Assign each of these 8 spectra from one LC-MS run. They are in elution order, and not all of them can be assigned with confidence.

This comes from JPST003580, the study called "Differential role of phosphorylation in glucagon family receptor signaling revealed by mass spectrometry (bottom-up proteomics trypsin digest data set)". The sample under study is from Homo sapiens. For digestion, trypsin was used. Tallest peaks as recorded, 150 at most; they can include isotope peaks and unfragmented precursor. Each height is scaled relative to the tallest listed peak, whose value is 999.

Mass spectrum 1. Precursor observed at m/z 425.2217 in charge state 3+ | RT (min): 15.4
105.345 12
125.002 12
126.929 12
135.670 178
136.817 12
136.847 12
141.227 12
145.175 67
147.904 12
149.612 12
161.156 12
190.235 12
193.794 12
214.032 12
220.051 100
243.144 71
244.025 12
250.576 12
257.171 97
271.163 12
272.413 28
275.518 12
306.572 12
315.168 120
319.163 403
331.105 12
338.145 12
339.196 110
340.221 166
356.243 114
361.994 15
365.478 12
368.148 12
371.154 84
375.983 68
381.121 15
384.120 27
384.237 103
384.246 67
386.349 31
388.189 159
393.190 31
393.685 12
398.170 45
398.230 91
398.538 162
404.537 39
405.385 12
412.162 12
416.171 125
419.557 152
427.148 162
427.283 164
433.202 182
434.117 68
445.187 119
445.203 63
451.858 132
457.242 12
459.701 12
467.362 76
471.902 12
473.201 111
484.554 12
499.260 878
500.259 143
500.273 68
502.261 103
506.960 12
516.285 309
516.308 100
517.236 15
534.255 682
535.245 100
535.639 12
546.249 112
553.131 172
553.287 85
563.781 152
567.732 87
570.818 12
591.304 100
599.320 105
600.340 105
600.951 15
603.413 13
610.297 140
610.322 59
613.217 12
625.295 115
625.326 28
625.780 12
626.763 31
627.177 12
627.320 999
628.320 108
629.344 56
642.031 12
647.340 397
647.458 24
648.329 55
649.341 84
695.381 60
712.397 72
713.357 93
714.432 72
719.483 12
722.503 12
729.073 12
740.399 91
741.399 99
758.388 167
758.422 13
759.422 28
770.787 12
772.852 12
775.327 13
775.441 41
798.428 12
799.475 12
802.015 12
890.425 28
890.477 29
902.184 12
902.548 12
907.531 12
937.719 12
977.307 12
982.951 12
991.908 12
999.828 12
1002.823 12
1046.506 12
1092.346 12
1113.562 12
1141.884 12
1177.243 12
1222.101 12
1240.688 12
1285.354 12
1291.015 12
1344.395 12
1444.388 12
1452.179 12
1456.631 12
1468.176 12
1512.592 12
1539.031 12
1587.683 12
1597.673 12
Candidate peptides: {"RQVDQLTND[Carbamidomethyl]K": 0.65, "RQVDQLTNDK[Carbamidomethyl]": 0.10}
Localization is not certain.
Precursor neutral mass: 1272.643 Da
Ion assignments for the first candidate:
y2 319.163
y3 433.202
y4 534.255
y5 647.340
y7 890.425
b3 384.237
b4 499.260
b5 627.320
b6 740.399
y3-NH3 416.171
y4-NH3 517.236
y5-H2O^2+ 315.168
b5-NH3 610.297
a2 257.171
a3 356.243
int. QLTN 457.242
b4 isotope 500.259
b5 isotope 628.320

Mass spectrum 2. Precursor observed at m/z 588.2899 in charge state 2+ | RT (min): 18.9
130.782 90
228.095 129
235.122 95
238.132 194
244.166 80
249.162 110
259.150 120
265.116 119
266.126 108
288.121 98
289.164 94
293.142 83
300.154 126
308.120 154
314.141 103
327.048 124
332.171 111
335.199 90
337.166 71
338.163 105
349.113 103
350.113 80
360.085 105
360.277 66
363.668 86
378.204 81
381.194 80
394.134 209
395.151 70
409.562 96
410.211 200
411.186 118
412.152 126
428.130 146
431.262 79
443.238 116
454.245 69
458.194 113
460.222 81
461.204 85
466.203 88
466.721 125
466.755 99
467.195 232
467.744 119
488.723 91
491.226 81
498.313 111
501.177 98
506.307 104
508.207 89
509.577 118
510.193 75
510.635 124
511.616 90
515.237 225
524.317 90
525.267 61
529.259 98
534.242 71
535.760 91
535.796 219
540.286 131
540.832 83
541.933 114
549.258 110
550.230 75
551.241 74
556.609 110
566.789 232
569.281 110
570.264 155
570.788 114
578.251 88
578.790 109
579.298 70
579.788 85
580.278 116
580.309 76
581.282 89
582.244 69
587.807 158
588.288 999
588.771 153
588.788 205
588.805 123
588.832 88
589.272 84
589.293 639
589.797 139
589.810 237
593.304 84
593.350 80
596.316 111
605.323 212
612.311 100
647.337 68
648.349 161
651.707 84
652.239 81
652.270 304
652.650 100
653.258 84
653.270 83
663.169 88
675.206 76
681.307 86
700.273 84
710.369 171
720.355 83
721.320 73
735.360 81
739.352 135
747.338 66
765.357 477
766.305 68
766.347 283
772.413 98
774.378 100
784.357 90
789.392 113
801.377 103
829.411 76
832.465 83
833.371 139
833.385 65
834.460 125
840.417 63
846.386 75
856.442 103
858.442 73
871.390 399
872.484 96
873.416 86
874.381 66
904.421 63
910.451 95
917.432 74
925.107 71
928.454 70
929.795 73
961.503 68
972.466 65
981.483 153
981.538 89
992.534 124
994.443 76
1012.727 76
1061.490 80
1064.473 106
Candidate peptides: {"[Carbamidomethyl]-HAAEGEIYTK": 0.65, "H[Carbamidomethyl]AAEGEIYTK": 0.25}
Localization is not certain.
Protein: Exocyst complex component 6 (EXOC6, Q8TAG9)
Precursor neutral mass: 1174.565 Da
Ion assignments for the first candidate:
y4 524.317
y6 710.369
y8 910.451
y9 981.483
b2 266.126
b3 337.166
b4 466.203
b6 652.270
b7 765.357
b9^2+ 515.237
y4-H2O 506.307
b7-H2O 747.338
a2 238.132
prec^2+ 588.288
prec^2+ isotope 588.788
b6 isotope 653.270

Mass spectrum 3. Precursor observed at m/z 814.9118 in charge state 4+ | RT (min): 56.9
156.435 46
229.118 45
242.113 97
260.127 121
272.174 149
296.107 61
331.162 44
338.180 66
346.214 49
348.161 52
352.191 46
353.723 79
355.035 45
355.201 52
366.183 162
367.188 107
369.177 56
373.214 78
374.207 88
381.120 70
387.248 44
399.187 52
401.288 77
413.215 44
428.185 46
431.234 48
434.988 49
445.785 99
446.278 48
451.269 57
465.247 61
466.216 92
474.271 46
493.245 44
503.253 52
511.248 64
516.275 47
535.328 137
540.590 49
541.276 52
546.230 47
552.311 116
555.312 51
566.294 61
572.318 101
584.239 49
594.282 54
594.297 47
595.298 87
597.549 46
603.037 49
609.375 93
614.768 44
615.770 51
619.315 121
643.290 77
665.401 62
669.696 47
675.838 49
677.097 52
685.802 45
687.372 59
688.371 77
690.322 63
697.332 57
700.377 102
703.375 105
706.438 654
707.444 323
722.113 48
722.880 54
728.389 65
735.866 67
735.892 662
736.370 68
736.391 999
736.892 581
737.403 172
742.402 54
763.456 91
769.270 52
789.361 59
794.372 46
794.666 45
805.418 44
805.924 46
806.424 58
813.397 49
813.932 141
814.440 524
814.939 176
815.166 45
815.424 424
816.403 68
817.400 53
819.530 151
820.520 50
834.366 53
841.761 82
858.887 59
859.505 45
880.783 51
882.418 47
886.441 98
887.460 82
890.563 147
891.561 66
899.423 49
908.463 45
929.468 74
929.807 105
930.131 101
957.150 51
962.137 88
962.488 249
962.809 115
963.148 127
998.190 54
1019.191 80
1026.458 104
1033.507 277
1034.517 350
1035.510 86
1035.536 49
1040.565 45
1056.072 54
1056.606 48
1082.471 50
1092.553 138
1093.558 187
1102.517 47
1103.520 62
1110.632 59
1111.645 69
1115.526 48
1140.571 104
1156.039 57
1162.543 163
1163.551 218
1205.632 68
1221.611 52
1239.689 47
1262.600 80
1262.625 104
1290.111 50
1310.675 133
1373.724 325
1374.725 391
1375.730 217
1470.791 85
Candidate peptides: no reliable match
Precursor neutral mass: 3255.618 Da

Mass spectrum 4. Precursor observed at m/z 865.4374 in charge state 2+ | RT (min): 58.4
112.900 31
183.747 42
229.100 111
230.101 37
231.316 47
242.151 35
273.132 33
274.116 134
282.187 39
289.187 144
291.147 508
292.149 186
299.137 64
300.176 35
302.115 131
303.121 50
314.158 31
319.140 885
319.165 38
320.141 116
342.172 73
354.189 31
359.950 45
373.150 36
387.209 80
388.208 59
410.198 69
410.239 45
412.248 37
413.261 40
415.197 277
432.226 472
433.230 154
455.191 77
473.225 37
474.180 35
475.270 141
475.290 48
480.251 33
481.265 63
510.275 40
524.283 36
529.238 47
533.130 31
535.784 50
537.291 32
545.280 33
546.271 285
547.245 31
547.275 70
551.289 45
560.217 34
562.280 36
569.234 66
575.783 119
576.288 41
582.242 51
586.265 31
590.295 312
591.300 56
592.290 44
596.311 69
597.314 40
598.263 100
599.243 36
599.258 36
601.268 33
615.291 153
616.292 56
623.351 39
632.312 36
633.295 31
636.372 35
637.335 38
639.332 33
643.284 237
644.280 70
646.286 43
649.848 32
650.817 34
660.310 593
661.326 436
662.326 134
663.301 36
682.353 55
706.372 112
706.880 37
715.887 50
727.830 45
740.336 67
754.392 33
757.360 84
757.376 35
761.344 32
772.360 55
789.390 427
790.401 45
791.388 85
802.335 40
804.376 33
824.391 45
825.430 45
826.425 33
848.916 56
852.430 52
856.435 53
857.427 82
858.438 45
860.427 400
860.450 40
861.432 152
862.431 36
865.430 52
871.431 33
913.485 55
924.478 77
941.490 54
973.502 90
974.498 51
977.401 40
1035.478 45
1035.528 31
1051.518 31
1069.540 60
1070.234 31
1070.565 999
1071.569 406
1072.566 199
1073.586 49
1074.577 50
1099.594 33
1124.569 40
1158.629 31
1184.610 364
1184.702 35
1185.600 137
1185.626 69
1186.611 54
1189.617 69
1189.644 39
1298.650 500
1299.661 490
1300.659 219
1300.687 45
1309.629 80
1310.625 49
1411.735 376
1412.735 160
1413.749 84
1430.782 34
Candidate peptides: no peptide assigned
Precursor neutral mass: 1728.860 Da

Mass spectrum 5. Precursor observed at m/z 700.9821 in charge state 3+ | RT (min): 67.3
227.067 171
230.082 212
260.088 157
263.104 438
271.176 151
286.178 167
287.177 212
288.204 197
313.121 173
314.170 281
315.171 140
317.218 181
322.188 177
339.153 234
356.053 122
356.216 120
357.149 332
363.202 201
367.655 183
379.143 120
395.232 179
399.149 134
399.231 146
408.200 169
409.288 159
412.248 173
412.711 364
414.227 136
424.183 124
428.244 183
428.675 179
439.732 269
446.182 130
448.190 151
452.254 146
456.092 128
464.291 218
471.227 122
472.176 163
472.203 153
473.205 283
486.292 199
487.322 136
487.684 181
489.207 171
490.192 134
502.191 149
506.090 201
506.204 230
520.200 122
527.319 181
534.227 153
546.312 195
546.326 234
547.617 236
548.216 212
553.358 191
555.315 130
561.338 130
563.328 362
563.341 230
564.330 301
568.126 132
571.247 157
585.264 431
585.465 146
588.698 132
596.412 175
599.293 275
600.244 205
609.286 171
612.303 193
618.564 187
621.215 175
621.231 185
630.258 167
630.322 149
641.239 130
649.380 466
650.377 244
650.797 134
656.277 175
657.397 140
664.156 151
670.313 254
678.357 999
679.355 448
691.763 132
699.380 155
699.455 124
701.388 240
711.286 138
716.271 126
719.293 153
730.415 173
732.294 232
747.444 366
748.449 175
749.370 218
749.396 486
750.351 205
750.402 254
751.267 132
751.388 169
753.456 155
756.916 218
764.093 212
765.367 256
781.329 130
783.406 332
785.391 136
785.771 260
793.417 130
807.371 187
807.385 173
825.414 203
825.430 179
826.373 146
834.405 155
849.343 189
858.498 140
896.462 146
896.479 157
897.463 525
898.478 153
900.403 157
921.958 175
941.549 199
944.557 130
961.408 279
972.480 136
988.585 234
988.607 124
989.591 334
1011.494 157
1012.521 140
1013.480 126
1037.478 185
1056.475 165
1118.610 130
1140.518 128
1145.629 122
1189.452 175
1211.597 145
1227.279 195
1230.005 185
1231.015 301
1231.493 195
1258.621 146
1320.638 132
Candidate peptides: {"[Carbamidomethyl]-GQNDLM[Oxidation]GTAEDFADQFLR": 0.75}
Precursor neutral mass: 2099.924 Da
Ion assignments:
y2 288.204
y4 563.328
y5 678.357
y6 749.396
y7 896.479
y8 1011.494
y9 1140.518
b3 357.149
b4 472.176
b5 585.264
b6 732.294
b9 961.408
y2-NH3 271.176
y4-NH3 546.312
y7-H2O^2+ 439.732
b8-CH4SO 826.373
y5 isotope 679.355
y6 isotope 750.402

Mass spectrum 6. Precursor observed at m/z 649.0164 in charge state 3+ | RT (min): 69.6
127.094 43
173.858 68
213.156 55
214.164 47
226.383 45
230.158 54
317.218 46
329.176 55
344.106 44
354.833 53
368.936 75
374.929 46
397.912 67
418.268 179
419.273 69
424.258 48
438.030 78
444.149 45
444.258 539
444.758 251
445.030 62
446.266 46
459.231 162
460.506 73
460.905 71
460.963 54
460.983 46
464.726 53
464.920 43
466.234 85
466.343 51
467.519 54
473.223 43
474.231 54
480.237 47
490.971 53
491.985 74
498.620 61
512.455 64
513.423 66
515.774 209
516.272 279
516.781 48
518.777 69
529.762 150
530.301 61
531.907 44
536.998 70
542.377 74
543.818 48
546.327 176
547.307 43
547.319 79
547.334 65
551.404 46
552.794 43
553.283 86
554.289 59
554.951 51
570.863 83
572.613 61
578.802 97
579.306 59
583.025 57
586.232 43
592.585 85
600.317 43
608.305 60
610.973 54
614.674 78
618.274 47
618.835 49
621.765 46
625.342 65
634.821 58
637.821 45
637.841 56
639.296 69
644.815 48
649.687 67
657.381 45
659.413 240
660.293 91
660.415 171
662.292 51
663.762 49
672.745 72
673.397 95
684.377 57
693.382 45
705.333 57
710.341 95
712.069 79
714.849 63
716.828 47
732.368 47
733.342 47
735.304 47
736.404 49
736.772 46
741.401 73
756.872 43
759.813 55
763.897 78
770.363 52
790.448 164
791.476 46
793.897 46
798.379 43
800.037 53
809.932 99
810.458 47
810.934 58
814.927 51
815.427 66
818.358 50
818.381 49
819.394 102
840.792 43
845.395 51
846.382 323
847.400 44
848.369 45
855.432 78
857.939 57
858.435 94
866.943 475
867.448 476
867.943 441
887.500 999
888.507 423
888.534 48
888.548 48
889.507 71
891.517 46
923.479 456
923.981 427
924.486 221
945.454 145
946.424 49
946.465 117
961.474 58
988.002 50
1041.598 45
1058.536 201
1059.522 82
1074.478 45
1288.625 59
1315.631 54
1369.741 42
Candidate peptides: {"VLDFEH[Carbamidomethyl]FLPMLQTVAK": 0.50, "VLD[Carbamidomethyl]FEHFLPMLQTVAK": 0.10, "VLDFE[Carbamidomethyl]HFLPMLQTVAK": 0.10}
Localization is not certain.
Precursor neutral mass: 1944.027 Da
Ion assignments for the first candidate:
y3 317.218
y4 418.268
y5 546.327
y6 659.413
y7 790.448
y8 887.500
y8^2+ 444.258
y14^2+ 866.943
y15^2+ 923.479
b2 213.156
b6 798.379
b7 945.454
b7^2+ 473.223
b8 1058.536
b8^2+ 529.762
b13^2+ 814.927
y14-H2O^2+ 857.939
y14-NH3^2+ 858.435
b10-H2O^2+ 634.821
b14-H2O^2+ 855.432
int. DFEH[Carbamidomethyl] 586.232
int. FEH[Carbamidomethyl]F 618.274
y4 isotope 419.273
y8^2+ isotope 444.758
y5 isotope 547.334
y6 isotope 660.415
b13^2+ isotope 815.427
y14^2+ isotope 867.448
y14^2+ 2nd isotope 867.943
y8 isotope 888.507
y8 2nd isotope 889.507
y15^2+ isotope 923.981
y15^2+ 2nd isotope 924.486
b7 isotope 946.465

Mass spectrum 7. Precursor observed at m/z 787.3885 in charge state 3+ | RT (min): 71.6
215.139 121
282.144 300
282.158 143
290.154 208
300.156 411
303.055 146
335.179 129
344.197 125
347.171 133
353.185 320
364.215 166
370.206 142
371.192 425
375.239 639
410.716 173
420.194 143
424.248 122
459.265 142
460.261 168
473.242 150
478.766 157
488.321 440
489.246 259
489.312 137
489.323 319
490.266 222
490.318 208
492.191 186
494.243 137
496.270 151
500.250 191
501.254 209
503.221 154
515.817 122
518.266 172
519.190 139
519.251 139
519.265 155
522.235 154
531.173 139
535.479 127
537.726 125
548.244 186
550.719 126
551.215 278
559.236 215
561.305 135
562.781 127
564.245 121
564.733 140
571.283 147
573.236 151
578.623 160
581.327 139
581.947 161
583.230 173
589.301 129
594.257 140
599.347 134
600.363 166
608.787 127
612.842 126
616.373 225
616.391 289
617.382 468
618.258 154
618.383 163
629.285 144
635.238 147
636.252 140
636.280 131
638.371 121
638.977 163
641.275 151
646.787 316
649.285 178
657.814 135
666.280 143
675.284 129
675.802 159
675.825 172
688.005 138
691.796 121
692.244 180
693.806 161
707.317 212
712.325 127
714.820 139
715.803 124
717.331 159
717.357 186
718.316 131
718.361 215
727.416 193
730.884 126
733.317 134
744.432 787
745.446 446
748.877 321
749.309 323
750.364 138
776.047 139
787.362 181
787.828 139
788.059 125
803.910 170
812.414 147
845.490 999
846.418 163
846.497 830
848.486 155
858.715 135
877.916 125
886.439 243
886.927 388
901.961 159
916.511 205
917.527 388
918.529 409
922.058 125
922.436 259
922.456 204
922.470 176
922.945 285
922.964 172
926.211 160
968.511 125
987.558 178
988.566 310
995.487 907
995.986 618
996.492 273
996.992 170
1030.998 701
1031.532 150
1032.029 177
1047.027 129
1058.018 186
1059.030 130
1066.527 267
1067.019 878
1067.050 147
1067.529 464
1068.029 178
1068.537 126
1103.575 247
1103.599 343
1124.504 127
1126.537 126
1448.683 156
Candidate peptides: {"EVAAFAQFGSDLDAATQQLLSR with a sodium ion in place of a proton (+21.982 Da); the site is not settled": 0.90}
Protein: ATP synthase F(1) complex subunit alpha, mitochondrial (ATP5F1A, P25705)
Precursor neutral mass: 2359.144 Da
Ion assignments:
y3 375.239
y4 488.321
y5 616.373
y6 744.432
y7 845.490
y8 916.511
y9 987.558
y10^2+ 562.781
y14^2+ 748.877
y16^2+ 886.439
y18^2+ 995.487
y19^2+ 1030.998
y20^2+ 1066.527
b3 300.156
b4 371.192
b5 518.266
b6 589.301
b7 717.357
y5-NH3 599.347
y6-NH3 727.416
y6-NH3^2+ 364.215
y16-NH3^2+ 877.916
y20-NH3^2+ 1058.018
b3-H2O 282.144
b4-H2O 353.185
b5-H2O 500.250
b6-H2O 571.283
b8-H2O 846.418
a5 490.266
a6 561.305
int. FAQ 347.171
int. QQL 370.206
int. FAQF 494.243
y7 isotope 846.497
y18^2+ isotope 995.986
y18^2+ 2nd isotope 996.492
y18^2+ 3rd isotope 996.992

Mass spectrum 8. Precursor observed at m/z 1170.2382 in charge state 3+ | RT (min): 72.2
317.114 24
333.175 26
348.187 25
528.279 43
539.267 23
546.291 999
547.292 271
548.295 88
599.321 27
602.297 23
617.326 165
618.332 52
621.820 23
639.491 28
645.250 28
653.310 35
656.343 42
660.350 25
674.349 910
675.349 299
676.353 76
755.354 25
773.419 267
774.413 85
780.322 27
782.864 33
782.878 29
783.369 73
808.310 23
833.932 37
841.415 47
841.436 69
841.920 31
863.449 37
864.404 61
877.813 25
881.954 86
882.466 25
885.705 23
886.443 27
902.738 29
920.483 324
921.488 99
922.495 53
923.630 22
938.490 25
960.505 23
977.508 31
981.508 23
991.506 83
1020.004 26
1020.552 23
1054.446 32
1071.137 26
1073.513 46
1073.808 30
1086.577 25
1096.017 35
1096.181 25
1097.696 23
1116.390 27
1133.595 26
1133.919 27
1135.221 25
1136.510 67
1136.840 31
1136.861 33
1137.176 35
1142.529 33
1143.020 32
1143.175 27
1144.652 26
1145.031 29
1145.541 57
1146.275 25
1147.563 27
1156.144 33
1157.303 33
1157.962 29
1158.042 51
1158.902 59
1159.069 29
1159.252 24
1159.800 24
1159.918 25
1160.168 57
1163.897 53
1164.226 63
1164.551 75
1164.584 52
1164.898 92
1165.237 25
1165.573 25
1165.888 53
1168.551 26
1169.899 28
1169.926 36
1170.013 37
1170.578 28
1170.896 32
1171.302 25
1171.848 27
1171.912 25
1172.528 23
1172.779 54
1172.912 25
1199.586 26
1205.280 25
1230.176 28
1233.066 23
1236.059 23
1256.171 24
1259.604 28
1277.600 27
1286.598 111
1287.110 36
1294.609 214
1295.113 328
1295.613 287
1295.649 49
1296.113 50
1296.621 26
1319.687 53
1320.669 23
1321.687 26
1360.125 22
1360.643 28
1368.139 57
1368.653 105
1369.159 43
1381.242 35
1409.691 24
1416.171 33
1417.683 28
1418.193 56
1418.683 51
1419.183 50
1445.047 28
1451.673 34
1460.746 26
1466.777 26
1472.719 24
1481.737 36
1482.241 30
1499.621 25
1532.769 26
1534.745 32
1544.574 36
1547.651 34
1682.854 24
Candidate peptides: {"FPFFNPIQTQVFNTVYNSDDNVFVGAPTGSGK isolated at M+1": 0.90}
Elemental formula: C162H231N39O49
Share of listed intensity explained: 48%
Bonds covered: 14 of 31
Protein: U5 small nuclear ribonucleoprotein 200 kDa helicase (SNRNP200, O75643)
Precursor neutral mass: 3507.693 Da (M+1 peak)
Ion assignments:
y4 348.187
y6 546.291
y7 617.326
y8 674.349
y9 773.419
y10 920.483
y12 1133.595
y16^2+ 782.864
y17^2+ 864.404
b4 539.267
b5 653.310
b7 863.449
b8 991.506
b11 1319.687
y6-H2O 528.279
y7-H2O 599.321
y8-H2O 656.343
y23-H2O^2+ 1199.586
prec-H2O^3+ 1163.897
prec^3+ 1169.899
y6 isotope 547.292
y6 2nd isotope 548.295
y7 isotope 618.332
y8 isotope 675.349
y8 2nd isotope 676.353
y16^2+ isotope 783.369
y10 isotope 921.488
y10 2nd isotope 922.495
prec-H2O^3+ isotope 1164.226
prec-H2O^3+ 2nd isotope 1164.551